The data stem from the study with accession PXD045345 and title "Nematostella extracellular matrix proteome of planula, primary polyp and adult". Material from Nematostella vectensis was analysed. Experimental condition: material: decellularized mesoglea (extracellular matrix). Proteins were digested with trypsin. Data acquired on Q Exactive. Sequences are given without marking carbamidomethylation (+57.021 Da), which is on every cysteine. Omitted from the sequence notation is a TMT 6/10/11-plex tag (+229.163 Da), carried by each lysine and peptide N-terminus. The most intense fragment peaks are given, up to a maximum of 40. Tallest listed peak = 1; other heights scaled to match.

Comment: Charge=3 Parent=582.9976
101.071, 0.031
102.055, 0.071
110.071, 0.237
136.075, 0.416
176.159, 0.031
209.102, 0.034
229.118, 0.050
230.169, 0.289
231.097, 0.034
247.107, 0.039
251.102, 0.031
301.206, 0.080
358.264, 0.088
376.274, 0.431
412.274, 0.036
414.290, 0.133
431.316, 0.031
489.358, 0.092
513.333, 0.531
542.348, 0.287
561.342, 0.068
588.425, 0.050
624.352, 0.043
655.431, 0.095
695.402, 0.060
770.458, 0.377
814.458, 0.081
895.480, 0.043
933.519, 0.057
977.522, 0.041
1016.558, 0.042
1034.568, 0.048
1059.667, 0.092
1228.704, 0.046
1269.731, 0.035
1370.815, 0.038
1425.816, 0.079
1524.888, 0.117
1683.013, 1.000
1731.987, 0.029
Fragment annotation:
| m/z | ion |
|---|---|
| 513.333 | y2+ |
| 376.274 | y1+ |
| 136.075 | Imm-Y |
| 770.458 | b5+ |
| 230.169 | cleaved tag |
| 542.348 | b3+ |
| 110.071 | Imm-H |
| 414.290 | b2+ |
| 655.431 | b4+ |
| 358.264 | y1-H2O+ |
| 814.458 | y5+ |
| 301.206 | b1+ |
| 102.055 | Imm-E |
| 695.402 | y4-H2O+ |
| 933.519 | b6+ |
| 229.118 | int(LD) |
| 1034.568 | b7+ |
| 1016.558 | b7-H2O+ |
| 977.522 | y6+ |
| 209.102 | int(AH) |
| 231.097 | int(TE) |
| 101.071 | Imm-Q |
First choice: AIQLDYTEAHK
P(correct): 99%
Alternatives: none found
Calculated mass: 1745.9718 Da
Precursor mass error: -0.5 ppm
Share of listed intensity explained: 65%
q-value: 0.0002
Protein: 26S proteasome regulatory subunit RPN3 (NEMVEDRAFT_v1g233482, A7SQQ7)
Protein positions: 259-269
Organism: Nematostella vectensis
Stretches of unproven order: E8-A9